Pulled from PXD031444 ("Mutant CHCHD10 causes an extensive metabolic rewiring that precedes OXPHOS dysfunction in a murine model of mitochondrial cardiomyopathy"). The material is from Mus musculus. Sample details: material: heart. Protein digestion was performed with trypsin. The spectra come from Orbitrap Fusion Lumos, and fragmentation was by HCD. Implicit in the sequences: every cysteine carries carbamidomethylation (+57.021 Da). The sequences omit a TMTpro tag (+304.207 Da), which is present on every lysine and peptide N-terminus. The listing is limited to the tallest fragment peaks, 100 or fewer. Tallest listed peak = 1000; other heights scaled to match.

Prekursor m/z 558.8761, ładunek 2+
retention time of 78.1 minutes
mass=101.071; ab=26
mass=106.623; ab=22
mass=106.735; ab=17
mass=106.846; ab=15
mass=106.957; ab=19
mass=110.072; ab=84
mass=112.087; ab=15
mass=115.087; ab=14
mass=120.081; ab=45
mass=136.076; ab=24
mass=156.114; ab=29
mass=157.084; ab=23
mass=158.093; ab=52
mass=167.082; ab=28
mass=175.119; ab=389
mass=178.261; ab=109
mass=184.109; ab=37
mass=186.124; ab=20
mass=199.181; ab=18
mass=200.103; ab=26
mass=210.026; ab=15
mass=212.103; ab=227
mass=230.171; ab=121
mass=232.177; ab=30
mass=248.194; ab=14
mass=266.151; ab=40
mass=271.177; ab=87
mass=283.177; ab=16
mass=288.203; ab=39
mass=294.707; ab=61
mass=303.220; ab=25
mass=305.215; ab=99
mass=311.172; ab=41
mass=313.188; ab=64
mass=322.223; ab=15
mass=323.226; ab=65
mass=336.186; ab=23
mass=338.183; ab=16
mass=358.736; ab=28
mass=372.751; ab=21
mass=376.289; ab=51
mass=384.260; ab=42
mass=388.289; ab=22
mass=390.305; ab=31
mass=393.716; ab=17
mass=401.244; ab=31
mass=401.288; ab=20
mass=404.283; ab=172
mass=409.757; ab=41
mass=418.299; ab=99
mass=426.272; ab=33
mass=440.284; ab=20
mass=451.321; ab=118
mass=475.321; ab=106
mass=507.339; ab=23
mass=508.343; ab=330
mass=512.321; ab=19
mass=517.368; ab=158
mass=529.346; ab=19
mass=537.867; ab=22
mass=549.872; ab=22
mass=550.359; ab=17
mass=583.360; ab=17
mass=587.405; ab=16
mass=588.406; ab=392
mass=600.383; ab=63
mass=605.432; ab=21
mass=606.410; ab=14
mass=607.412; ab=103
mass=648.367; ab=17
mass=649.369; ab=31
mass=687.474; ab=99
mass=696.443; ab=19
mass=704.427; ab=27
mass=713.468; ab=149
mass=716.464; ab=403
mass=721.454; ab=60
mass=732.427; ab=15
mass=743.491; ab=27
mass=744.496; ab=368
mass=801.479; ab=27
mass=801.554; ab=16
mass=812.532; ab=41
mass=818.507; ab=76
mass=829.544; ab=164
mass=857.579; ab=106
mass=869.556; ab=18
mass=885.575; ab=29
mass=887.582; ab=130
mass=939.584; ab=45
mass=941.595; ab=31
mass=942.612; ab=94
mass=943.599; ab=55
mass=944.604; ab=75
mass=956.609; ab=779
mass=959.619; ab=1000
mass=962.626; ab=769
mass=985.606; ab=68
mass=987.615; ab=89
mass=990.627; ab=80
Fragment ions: 175.119 y1+; 288.203 y2+; 401.288 y3+; 529.346 y4+; 600.383 y5+; 713.468 y6+; 404.283 b1+; 517.368 b2+; 588.406 b3+; 716.464 b4+; 829.544 b5+; 158.093 y1-NH3+; 271.177 y2-NH3+; 384.260 y3-NH3+; 512.321 y4-NH3+; 583.360 y5-NH3+; 696.443 y6-NH3+; 376.289 a1+; 801.554 a5+; 549.872 prec-H2O++; 550.359 prec-NH3++; 313.188 int LAQ; 426.272 int LAQL; 101.071 Q immonium; 112.087 R-NH3 immonium; 305.215 cleaved tag
Candidate sequences: {"VLAQLLR": "99%"}
Molecular formula: C45[13C]7H94N12[15N]2O12; Monoisotopic mass: 1115.7351 Da; Explained intensity: 28%; Bond coverage: 6 of 6; Source protein: ProSAAS (Pcsk1n, Q9QXV0); Residues: 105-111; Order not shown by the fragments: none
Likely co-fragmented peptide: IGIVGLPNVGK [z=3] - 451.321 y1+; 475.321 b2+; 508.343 y2+; 607.412 y3+; 687.474 b4+; 721.454 y4+; 744.496 b5+; 818.507 y5+; 857.579 b6+